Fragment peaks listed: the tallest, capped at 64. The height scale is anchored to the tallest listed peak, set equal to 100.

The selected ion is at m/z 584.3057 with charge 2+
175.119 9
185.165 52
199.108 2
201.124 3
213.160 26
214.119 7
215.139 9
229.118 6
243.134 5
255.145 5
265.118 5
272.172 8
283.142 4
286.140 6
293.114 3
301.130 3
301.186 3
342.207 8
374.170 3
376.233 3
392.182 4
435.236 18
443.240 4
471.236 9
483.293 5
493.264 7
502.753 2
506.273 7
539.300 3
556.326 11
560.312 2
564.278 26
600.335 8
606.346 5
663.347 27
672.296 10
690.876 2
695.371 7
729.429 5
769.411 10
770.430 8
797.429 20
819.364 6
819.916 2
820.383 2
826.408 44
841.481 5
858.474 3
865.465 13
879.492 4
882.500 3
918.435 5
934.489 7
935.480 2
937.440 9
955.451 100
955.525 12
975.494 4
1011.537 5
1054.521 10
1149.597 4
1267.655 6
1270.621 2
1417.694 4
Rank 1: LVEYVEYPR [0.99]
Formula: C55H82N12O16 | Calculated monoisotopic mass: 1166.5972 Da | Precursor error: -0.3 ppm | Share of listed intensity explained: 59% | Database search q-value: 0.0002 | From protein: CTP synthase (pyrG, A0ABY3ZAP3) | Position in protein: 501-509 | Taxon: Streptomyces rimosus
Peak identities: y7 at 955.451, a2 at 185.165, y6 at 826.408, y5 at 663.347, b2 at 213.160, y4 at 564.278, y3 at 435.236, y8 at 1054.521, y1 at 175.119, y7-H2O at 937.440, y2 at 272.172, b3 at 342.207, internal VE at 229.118, y2-NH3 at 255.145, internal EY-CO at 265.118, internal VEY at 392.182, internal EY at 293.114, internal VEY-H2O at 374.170, internal VE-CO at 201.124

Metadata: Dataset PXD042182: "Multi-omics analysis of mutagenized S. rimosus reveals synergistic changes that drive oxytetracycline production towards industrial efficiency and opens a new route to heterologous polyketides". The sample derives from Streptomyces rimosus subsp. rimosus. Sample details: material: cells. The proteins had been digested by trypsin. Acquisition instrument: Q Exactive HF. Multiply charged fragments may be listed at their singly charged m/z, since the data were charge-deconvoluted.